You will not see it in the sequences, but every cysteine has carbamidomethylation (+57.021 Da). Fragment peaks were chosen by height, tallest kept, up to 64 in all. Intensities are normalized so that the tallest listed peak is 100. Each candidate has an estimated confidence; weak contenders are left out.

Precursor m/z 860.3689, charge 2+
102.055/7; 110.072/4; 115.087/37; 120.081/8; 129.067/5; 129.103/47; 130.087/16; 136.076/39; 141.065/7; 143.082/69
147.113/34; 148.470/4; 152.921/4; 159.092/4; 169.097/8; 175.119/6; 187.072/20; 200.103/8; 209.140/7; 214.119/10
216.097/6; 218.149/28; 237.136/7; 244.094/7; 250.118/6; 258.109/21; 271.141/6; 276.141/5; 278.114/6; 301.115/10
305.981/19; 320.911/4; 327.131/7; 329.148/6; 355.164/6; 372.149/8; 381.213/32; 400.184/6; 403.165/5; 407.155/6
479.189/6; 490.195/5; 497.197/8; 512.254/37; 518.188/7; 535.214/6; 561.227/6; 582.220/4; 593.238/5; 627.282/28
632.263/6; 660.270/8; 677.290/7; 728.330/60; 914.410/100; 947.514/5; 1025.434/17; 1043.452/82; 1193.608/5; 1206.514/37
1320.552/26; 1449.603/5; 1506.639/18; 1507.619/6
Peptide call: AAAGENYEWTDMYAK
Est. probability: 99%
Alternatives: none
Mods: none | Formula: C76H106N18O26S | Monoisotopic mass: 1718.7246 Da | Matched intensity: 83% | Protein: Rubrerythrin (rbr, Q18A24) | Residues: 77-91 | Residues whose order the peaks leave open: none
Fragment assignments: 102.055 imm. E; 115.087 a2; 129.067 int(AG); 129.103 y1-H2O; 130.087 y1-NH3; 136.076 imm. Y; 143.082 b2; 147.113 y1; 159.092 imm. W; 187.072 int(GE); 200.103 int(AAG); 214.119 b3; 216.097 int(EN-CO); 218.149 y2; 244.094 int(EN); 250.118 int(NY-CO); 258.109 int(AGE); 271.141 b4; 278.114 int(NY); 301.115 int(GEN); 329.148 int(AAGE); 372.149 int(AGEN); 381.213 y3; 400.184 b5; 403.165 int(WTD); 407.155 int(ENY); 497.197 b6-NH3; 512.254 y4; 593.238 int(NYEW); 627.282 y5; 660.270 b7-NH3; 677.290 b7; 728.330 y6; 914.410 y7; 1025.434 y8-H2O; 1043.452 y8; 1206.514 y9; 1320.552 y10; 1449.603 y11

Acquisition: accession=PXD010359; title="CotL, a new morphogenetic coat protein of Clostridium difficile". Source organism: Clostridioides difficile 630. Recorded for this sample: strain: 630; material: spores; extract: total spore proteins, urea 8 M. Proteins were subjected to digestion with trypsin. Setup: Q Exactive HF, HCD.